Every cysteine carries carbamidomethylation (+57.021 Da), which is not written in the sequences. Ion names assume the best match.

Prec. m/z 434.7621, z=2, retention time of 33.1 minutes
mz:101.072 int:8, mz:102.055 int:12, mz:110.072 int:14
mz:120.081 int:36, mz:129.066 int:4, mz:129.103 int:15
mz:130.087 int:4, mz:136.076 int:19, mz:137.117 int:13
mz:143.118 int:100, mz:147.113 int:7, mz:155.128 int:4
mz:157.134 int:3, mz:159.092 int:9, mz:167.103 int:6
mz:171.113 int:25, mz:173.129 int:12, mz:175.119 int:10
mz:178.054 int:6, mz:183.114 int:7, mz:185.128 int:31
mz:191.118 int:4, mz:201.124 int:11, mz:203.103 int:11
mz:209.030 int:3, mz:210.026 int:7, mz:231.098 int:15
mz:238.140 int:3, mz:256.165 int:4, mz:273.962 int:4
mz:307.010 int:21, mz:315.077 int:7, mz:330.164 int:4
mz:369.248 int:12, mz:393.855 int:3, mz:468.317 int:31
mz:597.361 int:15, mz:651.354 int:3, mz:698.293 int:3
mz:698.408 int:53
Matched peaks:
102.055: immonium E
143.118: a2
171.113: b2
173.129: internal-VT-CO
183.114: internal-VT-H2O
185.128: y1
201.124: internal-VT
203.103: internal-TE-CO
231.098: internal-TE
256.165: y2
330.164: internal-VTE
369.248: y3
468.317: y4
597.361: y5
698.408: y6
Candidate: AVTEVLAR[+10.0083]
Confidence in the match: near certain, 99%
Lower-ranked matches: none
Mods: a heavy SILAC label on R8; Chemical formula: C31[13C]6H67N7[15N]4O12; Precursor error: +5.0 ppm; Share of listed intensity explained: 61%; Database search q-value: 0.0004; From protein: Endophilin-A2 (SH3GL1, Q99961); Protein positions: 46-53

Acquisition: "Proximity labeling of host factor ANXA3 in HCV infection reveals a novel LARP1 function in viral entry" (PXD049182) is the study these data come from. Sample conditions: organism: Homo sapiens; hepatitis C virus; strain: Huh7.5; material: cell lysate streptavidin pull-down; extract: biotinylated proteins, streptavidin enrichment, in-gel trypsin digest. The digestion used trypsin. Instrument: Q Exactive (fragmentation by HCD).